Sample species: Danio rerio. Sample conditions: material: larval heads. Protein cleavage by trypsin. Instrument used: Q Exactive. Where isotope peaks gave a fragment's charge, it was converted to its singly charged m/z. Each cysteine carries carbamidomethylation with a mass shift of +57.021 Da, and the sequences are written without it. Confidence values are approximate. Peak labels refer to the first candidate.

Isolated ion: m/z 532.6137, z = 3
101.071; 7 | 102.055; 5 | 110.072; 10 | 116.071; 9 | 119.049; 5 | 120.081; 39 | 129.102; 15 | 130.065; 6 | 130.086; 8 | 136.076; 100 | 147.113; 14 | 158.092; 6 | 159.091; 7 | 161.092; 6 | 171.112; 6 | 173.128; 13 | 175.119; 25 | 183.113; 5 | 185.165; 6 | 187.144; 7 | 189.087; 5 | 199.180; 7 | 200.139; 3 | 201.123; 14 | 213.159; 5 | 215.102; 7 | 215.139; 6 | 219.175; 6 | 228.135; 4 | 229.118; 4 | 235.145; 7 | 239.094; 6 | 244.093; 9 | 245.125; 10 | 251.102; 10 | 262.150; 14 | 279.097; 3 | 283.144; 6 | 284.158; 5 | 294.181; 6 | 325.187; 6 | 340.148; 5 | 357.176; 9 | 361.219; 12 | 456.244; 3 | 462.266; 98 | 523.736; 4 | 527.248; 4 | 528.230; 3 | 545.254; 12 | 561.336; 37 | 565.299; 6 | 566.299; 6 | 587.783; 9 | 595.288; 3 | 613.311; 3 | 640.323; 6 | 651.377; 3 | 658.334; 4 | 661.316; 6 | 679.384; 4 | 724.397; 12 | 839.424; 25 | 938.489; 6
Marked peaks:
- y1, 175.119
- y2, 262.150
- y3, 361.219
- y4, 462.266
- y5, 561.336
- y6, 724.397
- y7, 839.424
- y8, 938.489
- b2, 189.087
- b5, 545.254
- b6, 658.334
- y1-NH3, 158.092
- y2-NH3, 245.125
- b3-H2O, 284.158
- b5-H2O, 527.248
- b5-NH3, 528.230
- b6-H2O, 640.323
- a2, 161.092
- internal VT-CO, 173.128
- internal VT-H2O, 183.113
- internal LV-CO, 185.165
- internal TL-CO, 187.144
- internal LN-CO, 200.139
- internal VT, 201.123
- internal LV, 213.159
- internal VD, 215.102
- internal TL, 215.139
- internal LN, 228.135
- internal NE, 244.093
- internal DY-CO, 251.102
- internal DY, 279.097
- internal LNE, 357.176
- internal NELV, 456.244
- imm(E), 102.055
- imm(Y), 136.076
Possible peptides:
* STLNELVDYVTVSR 99%
Mods: none; Precursor mass error: -0.6 ppm; Share of listed intensity explained: 69%; Observed mass: 1594.819 Da